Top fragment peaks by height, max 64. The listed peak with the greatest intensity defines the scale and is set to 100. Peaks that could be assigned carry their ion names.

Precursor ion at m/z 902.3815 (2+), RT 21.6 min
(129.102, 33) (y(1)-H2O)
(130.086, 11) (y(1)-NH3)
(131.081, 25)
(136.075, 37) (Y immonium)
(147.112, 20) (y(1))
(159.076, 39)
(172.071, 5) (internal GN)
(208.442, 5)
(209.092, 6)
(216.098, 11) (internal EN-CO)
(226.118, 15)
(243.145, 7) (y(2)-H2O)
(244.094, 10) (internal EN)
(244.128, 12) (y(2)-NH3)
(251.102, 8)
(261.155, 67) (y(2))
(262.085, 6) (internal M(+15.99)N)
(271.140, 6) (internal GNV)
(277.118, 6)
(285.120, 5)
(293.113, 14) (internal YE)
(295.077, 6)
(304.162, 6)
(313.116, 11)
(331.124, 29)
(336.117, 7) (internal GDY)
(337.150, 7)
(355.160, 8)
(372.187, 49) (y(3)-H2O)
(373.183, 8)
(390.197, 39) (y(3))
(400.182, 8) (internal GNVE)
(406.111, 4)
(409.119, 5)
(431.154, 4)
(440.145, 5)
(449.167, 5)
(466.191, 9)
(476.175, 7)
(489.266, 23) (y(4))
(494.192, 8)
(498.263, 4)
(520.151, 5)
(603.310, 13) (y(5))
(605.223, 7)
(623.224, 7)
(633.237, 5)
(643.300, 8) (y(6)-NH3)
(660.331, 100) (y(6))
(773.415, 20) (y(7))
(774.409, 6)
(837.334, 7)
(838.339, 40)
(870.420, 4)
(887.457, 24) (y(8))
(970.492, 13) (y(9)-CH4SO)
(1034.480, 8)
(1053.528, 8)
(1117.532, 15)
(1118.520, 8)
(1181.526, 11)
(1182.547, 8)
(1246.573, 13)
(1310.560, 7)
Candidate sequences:
1. SSGDYEMM(+15.99)NIGNVENK: toss-up
2. SSGDYEM(+15.99)MNIGNVENK: toss-up
Precursor neutral mass: 1802.748 Da

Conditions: For digestion, trypsin was used. How were the spectra acquired? On Q Exactive, using HCD.